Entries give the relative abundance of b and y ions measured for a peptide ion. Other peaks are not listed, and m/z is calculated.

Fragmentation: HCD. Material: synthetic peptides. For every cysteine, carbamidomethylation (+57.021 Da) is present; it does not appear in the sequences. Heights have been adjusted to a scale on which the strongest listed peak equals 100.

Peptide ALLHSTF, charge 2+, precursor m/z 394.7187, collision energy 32
166.09	100	y1
185.13	30	b2
267.13	7	y2
435.27	17	b4
491.22	37	y4
522.30	9	b5
604.31	26	y5
717.39	6	y6

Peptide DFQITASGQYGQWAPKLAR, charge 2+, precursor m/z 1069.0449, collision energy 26
175.12	14	y1
246.16	20	y2
263.10	11	b2
359.24	13	y3
391.16	79	b3
504.25	27	b4
584.39	100	y5
605.29	20	b5
655.42	43	y6
676.33	14	b6
687.87	4	y12(2+)
731.38	6	y13(2+)
763.36	20	b7
766.90	12	y14(2+)
817.43	38	y15(2+)
841.50	31	y7
873.97	35	y16(2+)
938.00	26	y17(2+)
948.44	13	b9
969.56	12	y8
1011.53	52	y18(2+)
1026.58	41	y9
1111.51	19	b10
1189.65	37	y10
1296.59	6	b12
1317.71	6	y11
1374.73	37	y12
1461.76	49	y13
1532.80	22	y14
1553.70	7	b14
1633.84	25	y15

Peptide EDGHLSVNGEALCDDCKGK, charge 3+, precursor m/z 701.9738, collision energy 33
147.11	9	y1
204.13	16	y2
246.63	2	y4(2+)
304.15	3	y5(2+)
332.23	11	y3
439.16	17	b4
441.68	27	y7(2+)
455.21	4	b9(2+)
492.26	26	y4
498.22	27	y8(2+)
519.73	15	b10(2+)
533.74	13	y9(2+)
552.24	19	b5
555.25	9	b11(2+)
607.29	23	y5
626.77	5	y11(2+)
639.27	13	b6
683.79	4	y12(2+)
722.31	44	y6
738.34	10	b7
776.84	13	y14(2+)
833.38	8	y15(2+)
852.38	10	b8
882.34	100	y7
909.41	20	b9
995.43	40	y8
1038.45	23	b10
1066.47	35	y9
1109.49	29	b11
1222.57	3	b12
1252.53	3	y11

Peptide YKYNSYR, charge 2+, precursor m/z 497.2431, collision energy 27
175.12	2	y1
292.17	18	b2
415.71	29	y6(2+)
425.21	3	y3
455.23	5	b3
539.26	15	y4
702.32	100	y5
830.42	4	y6

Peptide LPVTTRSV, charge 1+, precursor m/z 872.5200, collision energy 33
211.14	70	b2
310.21	34	b3
361.22	21	y3
411.26	46	b4
462.27	33	y4
563.31	23	y5
668.41	100	b6
755.44	35	b7
759.44	26	y7

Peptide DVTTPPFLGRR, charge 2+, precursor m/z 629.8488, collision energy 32
175.12	29	y1
215.10	23	b2
316.15	14	b3
373.23	7	y6(2+)
388.24	3	y3
417.20	2	b4
421.75	84	y7(2+)
472.28	15	y8(2+)
501.33	2	y4
522.80	21	y9(2+)
572.34	100	y10(2+)
648.39	2	y5
745.45	12	y6
842.50	35	y7
943.55	5	y8
1044.59	5	y9
1084.58	4	b10

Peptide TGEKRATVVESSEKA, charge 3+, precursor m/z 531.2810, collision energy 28
159.08	8	b2
218.15	23	y2
286.66	2	b5(2+)
288.12	5	b3
372.70	7	b7(2+)
375.19	5	y7(2+)
422.24	27	b8(2+)
434.22	5	y4
471.77	33	b9(2+)
521.26	26	y5
536.29	32	b10(2+)
579.81	12	b11(2+)
588.81	3	y11(2+)
623.33	28	b12(2+)
650.30	27	y6
652.86	13	y12(2+)
687.85	100	b13(2+)
717.38	14	y13(2+)
744.40	3	b7
745.89	10	y14(2+)
749.37	16	y7
751.89	6	b14(2+)
843.47	9	b8
848.44	3	y8
942.54	4	b9

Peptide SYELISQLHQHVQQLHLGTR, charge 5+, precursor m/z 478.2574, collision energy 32
175.12	17	y1
251.10	33	b2
292.17	17	y5(2+)
333.19	38	y3
348.71	6	y6(2+)
380.15	16	b3
412.74	5	y7(2+)
446.27	45	y4
476.77	4	y8(2+)
485.26	28	y12(3+)
522.96	23	y13(3+)
526.30	18	y9(2+)
536.28	6	b9(2+)
565.64	11	y14(3+)
583.33	51	y5
594.66	100	y15(3+)
594.83	21	y10(2+)
632.35	24	y16(3+)
658.86	15	y11(2+)
670.04	6	y17(3+)
696.42	18	y6
727.39	31	y12(2+)
783.93	25	y13(2+)
824.47	20	y7
891.48	19	y15(2+)
952.53	25	y8
1051.60	9	y9
1188.66	13	y10

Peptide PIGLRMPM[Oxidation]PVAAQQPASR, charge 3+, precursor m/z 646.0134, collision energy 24
211.14	16	b2
268.17	5	b3
414.72	5	y8(2+)
430.24	47	y4
456.74	100	b8(2+)
505.27	16	b9(2+)
512.78	47	y10(2+)
554.80	32	b10(2+)
558.30	32	y5
590.32	32	b11(2+)
625.84	21	b12(2+)
686.36	26	y6
689.87	11	b13(2+)
753.90	21	b14(2+)
757.40	32	y7
778.40	5	y14(2+)
828.43	53	y8
863.45	58	y16(2+)
912.48	32	b8
919.99	11	y17(2+)
927.50	11	y9
1024.55	95	y10

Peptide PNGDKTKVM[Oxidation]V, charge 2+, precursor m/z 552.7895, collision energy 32
118.09	7	y1
212.10	51	b2
265.12	100	y2
361.22	13	y6(2+)
364.19	32	y3
384.15	20	b4
418.73	7	y7(2+)
420.73	12	b8(2+)
447.24	71	y8(2+)
492.29	26	y4
494.25	42	b9(2+)
504.26	8	y9(2+)
593.33	75	y5
613.29	14	b6
721.43	50	y6
741.39	17	b7
836.45	49	y7
840.46	23	b8
893.48	91	y8

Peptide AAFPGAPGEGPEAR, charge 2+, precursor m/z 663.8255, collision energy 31
143.08	3	b2
175.12	4	y1
246.16	9	y2
290.15	5	b3
406.70	33	y8(2+)
442.22	8	y9(2+)
444.22	3	b5
472.25	3	y4
515.26	8	b6
519.25	87	y11(2+)
529.27	17	y5
592.79	17	y12(2+)
658.32	3	y6
715.34	8	y7
812.39	100	y8
883.43	8	y9
940.45	20	y10
1037.50	43	y11